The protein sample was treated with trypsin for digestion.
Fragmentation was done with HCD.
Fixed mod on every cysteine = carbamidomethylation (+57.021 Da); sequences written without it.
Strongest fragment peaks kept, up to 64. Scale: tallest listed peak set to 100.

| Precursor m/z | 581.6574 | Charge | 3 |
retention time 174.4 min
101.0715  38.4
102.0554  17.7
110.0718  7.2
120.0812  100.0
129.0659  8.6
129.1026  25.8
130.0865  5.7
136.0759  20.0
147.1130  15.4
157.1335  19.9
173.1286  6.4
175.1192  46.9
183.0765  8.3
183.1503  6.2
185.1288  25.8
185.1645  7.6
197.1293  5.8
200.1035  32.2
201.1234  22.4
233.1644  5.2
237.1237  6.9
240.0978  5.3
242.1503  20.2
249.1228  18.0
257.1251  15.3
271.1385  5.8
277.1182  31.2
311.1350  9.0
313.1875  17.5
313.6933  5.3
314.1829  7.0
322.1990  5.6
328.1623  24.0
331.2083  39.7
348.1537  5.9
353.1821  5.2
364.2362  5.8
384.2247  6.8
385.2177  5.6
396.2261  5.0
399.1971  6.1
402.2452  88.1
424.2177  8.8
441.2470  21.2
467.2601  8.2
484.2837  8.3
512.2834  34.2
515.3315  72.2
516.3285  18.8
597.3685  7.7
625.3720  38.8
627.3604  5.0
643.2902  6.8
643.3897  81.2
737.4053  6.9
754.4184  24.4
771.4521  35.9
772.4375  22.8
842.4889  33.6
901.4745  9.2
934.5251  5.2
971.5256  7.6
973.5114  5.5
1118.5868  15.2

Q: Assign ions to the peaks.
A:
| m/z | ion |
|---|---|
| 120.0812 | F immonium |
| 402.2452 | y4 |
| 643.3897 | y6 |
| 515.3315 | y5 |
| 175.1192 | y1 |
| 331.2083 | y3 |
| 625.3720 | b7 |
| 101.0715 | Q immonium |
| 771.4521 | y7 |
| 512.2834 | b6 |
| 842.4889 | y8 |
| 200.1035 | internal-AQ |
| 277.1182 | internal-FE |
| 185.1288 | b2 |
| 754.4184 | b8-H2O |
| 328.1623 | internal-AQQ |
| 772.4375 | b8 |
| 441.2470 | b5 |
| 242.1503 | b3 |
| 157.1335 | a2 |
| 249.1228 | internal-FE-CO |
| 102.0554 | E immonium |
| 313.1875 | b4 |
| 257.1251 | internal-QQ |
| 1118.5868 | y10 |
| 901.4745 | b9 |
| 424.2177 | b5-NH3 |
| 129.0659 | internal-AG |
| 597.3685 | a7 |
| 971.5256 | y9 |
| 314.1829 | y3-NH3 |
| 384.2247 | internal-AQAI |
| 348.1537 | internal-FEA |
| 271.1385 | internal-AQA |
| 385.2177 | y4-NH3 |
| 322.1990 | y6²⁺ |

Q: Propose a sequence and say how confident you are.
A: LAGAQAIFEAQQLAGVR
How sure: very strong
Competing matches: -

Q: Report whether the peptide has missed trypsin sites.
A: No missed cleavages.

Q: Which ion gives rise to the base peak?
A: The ion observed at m/z 120.0812 is F immonium. It represents the immonium ion of phenylalanine.

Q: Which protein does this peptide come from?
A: Carabin (TBC1D10C, Q8IV04), residues 368 to 384.